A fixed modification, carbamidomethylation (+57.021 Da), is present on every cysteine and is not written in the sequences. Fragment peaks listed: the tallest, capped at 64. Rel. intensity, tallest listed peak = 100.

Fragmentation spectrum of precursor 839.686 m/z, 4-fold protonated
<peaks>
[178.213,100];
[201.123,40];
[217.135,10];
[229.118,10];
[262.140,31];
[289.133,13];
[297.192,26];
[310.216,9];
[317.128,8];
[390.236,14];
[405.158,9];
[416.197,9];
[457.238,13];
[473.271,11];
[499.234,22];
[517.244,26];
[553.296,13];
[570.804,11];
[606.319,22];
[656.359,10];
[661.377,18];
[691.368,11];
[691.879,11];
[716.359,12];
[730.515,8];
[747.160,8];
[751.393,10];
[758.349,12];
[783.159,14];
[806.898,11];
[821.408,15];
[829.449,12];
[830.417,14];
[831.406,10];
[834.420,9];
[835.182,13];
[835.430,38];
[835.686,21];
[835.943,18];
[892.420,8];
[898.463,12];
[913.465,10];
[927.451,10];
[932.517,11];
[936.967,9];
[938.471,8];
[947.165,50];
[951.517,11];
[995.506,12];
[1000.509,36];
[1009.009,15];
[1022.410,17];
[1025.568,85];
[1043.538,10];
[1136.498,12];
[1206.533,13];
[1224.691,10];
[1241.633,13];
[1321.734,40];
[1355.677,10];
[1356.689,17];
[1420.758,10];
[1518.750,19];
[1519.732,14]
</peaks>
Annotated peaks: 262.140 = y2+ | 390.236 = y3+ | 553.296 = y4+ | 716.359 = y5+ | 829.449 = y6+ | 1025.568 = y8+ | 1224.691 = y10+ | 1321.734 = y11+ | 661.377 = y11++ | 951.517 = y16++ | 1009.009 = y17++ | 947.165 = y24+++ | 1000.509 = y25+++ | 229.118 = b2+ | 517.244 = b4+ | 499.234 = b4-H2O+ | 927.451 = b16-H2O++ | 201.123 = a2+ | 835.182 = precursor-H2O++++ | 835.430 = precursor-NH3++++ | 289.133 = KC internal | 297.192 = PAK internal | 405.158 = CPF internal | 835.686 = precursor-NH3++++ isotope | 835.943 = precursor-NH3++++ 2nd isotope
ID: EVKCPFPLRPDN[Deamidated]GFVNYPAKPVLYYKDK, 85%
Chemical formula: C158H235N37O42S
Explained intensity: 52%
Bond coverage: 13 of 27
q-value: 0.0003
Taxon: Macaca mulatta
Order taken from the database: E1-V2, P5-D11, G13-Y17, A19-K20, P21-V22, D27-K28

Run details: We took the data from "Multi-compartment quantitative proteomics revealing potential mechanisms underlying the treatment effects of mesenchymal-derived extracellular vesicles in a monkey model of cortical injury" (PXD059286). The sample under study is from Macaca mulatta. The protein sample was treated with trypsin for digestion. Instrument: Orbitrap Fusion Lumos; fragmentation: HCD.